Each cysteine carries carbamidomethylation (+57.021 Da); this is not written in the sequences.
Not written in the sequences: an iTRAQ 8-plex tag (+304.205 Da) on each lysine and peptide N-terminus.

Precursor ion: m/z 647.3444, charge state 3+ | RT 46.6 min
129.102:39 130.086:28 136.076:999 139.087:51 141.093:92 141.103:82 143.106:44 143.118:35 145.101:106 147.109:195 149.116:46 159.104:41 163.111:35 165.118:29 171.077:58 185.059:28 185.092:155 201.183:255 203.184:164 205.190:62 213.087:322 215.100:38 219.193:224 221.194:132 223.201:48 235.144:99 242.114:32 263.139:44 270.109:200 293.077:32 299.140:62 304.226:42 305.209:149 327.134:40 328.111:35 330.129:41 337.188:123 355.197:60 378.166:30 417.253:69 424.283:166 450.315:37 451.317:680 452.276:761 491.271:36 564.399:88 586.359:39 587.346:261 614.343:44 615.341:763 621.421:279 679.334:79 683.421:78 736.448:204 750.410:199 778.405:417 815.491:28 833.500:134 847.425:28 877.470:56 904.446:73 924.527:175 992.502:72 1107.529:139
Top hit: FYYVDDPDGLK
Confidence: very strong, 99%
PTMs: only the fixed ones
Elemental formula: C77[13C]14H134N18[15N]2O26
Error: -3.9 ppm
Cleavages seen: 10 of 10
Residues the ladder does not order: none
Fragment assignments:
129.102 39 ?
130.086 28 ?
136.076 999 imm. Y
139.087 51 ?
141.093 92 ?
141.103 82 ?
143.106 44 ?
143.118 35 ?
145.101 106 ?
147.109 195 ?
149.116 46 ?
159.104 41 ?
163.111 35 ?
165.118 29 ?
171.077 58 ?
185.059 28 ?
185.092 155 int DP-CO
201.183 255 ?
203.184 164 ?
205.190 62 ?
213.087 322 int DP
215.100 38 int VD
219.193 224 ?
221.194 132 ?
223.201 48 ?
235.144 99 int YV-CO
242.114 32 ?
263.139 44 int YV
270.109 200 int PDG
293.077 32 ?
299.140 62 int YY-CO
304.226 42 ?
305.209 149 tag ion
327.134 40 int YY
328.111 35 int DDP
330.129 41 int VDD
337.188 123 ?
355.197 60 ?
378.166 30 int YVD
417.253 69 y5++
424.283 166 a1
450.315 37 ?
451.317 680 y1
452.276 761 b1
491.271 36 ?
564.399 88 y2
586.359 39 ?
587.346 261 a2
614.343 44 ?
615.341 763 b2
621.421 279 y3
679.334 79 ?
683.421 78 ?
736.448 204 y4
750.410 199 a3
778.405 417 b3
815.491 28 y5-H2O
833.500 134 y5
847.425 28 ?
877.470 56 b4
904.446 73 ?
924.527 175 ?
992.502 72 b5
1107.529 139 b6

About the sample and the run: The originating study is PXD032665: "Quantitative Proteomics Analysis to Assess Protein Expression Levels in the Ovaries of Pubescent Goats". Sample species: Capra hircus. The sample: strain: Anhui white goat; material: ovary; itraq mix: prepubertal and pubertal ovaries. Digestion protease: trypsin. For these measurements the instrument was Q Exactive HF.